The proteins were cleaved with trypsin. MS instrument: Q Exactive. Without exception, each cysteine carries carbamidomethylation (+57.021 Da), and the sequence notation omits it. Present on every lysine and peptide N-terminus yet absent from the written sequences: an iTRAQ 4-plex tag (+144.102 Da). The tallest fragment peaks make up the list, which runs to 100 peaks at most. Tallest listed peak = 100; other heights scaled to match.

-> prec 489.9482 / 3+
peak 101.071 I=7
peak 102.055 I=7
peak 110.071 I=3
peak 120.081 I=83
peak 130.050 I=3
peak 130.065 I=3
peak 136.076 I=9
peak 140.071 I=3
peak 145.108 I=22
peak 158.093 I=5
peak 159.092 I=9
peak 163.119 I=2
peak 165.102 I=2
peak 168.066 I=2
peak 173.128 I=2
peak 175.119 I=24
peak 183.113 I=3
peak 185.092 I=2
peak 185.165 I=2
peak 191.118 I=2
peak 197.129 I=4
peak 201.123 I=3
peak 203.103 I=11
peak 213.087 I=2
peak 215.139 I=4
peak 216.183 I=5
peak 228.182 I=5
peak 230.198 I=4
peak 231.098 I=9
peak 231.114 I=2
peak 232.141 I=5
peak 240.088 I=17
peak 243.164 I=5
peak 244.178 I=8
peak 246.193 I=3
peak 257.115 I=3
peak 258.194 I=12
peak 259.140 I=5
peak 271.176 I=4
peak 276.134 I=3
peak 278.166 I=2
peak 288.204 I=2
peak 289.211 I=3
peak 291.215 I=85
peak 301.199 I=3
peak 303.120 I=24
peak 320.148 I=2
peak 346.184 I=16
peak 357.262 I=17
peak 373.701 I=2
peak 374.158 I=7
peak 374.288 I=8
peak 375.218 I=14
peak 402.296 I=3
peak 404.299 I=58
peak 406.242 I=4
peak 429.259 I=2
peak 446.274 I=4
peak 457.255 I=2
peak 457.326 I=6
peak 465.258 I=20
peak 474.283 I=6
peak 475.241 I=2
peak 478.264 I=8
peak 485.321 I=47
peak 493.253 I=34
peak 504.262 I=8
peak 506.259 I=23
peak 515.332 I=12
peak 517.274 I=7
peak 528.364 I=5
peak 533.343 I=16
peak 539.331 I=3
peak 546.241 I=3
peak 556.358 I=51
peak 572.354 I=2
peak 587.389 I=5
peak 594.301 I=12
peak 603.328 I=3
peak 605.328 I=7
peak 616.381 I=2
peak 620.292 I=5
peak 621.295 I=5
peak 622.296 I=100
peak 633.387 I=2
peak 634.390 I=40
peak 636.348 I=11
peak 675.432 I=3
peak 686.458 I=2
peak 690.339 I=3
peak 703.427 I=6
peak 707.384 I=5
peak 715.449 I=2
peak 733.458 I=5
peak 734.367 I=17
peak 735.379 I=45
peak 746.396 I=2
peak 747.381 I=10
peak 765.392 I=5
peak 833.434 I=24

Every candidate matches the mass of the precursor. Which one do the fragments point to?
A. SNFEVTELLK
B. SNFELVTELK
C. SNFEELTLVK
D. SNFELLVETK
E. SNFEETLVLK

B, peptide SNFELVTELK. Matched ions (b and y): 6 for A, 10 for B, 5 for C, 7 for D and 6 for E.

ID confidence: 0.99
Peak annotations:
ion	m/z
imm E	102.055
imm F	120.081
cleaved tag	145.108
int. VT-CO	173.128
int. VT-H2O	183.113
int. VT	201.123
int. TE-CO	203.103
int. TE-H2O	213.087
int. TE	231.098
b1+	232.141
y1+	291.215
b2+	346.184
y2+	404.299
a3+	465.258
b3-H2O+	475.241
b3+	493.253
y3-H2O+	515.332
y3+	533.343
a4+	594.301
y4-H2O+	616.381
b4+	622.296
y4+	634.390
a5+	707.384
y5-H2O+	715.449
y5+	733.458
b5+	735.379